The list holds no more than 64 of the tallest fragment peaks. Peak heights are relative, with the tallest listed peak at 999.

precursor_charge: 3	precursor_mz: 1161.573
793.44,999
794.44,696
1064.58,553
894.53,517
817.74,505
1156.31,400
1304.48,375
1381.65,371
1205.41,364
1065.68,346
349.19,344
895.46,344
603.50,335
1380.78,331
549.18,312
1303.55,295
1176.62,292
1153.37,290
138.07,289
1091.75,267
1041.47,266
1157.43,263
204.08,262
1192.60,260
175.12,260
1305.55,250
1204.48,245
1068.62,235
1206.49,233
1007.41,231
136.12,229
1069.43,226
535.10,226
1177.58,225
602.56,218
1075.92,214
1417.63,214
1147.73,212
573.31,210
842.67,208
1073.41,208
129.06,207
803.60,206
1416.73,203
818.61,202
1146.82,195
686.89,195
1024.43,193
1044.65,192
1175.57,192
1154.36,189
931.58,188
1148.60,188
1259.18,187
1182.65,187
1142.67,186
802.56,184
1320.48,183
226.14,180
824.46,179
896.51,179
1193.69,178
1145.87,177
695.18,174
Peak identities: 129.06 (y1-H2O), 136.12 (immonium Y), 175.12 (y3++), 349.19 (y3), 549.18 (y5), 793.44 (y7), 817.74 (y16++), 824.46 (b7), 894.53 (y8), 895.46 (y8 isotope), 1007.41 (y9), 1024.43 (b9-NH3), 1041.47 (b9), 1064.58 (y10), 1065.68 (y10 isotope), 1145.87 (b22++), 1175.57 (y11-NH3), 1192.60 (y11), 1193.69 (y11 isotope), 1204.48 (b10), 1303.55 (b11), 1380.78 (y13 or y27++), 1416.73 (b12), 1417.63 (b12 isotope)
Call: KFDFQGTCNYVLATTGCPGVSTQGLTPFTVTTK, probability 0.90
Formula: C155H240N38O49S2 | Calculated monoisotopic mass: 3481.6898 Da | Intensity explained: 43% | Bonds covered: 13 of 32 | From protein: IgGFc-binding protein (FCGBP, Q9Y6R7) | Organism: Homo sapiens | Measured neutral mass: 3481.697 Da

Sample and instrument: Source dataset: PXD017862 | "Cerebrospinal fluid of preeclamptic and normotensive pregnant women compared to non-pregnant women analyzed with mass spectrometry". Organism(s): Homo sapiens. Experimental condition: material: cerebrospinal fluid; clinical group: non-pregnant. The proteins underwent trypsin digestion. The instrument in this experiment was Orbitrap Fusion Lumos; ions were fragmented by HCD. Expect fragment mass errors of up to 0.5 m/z.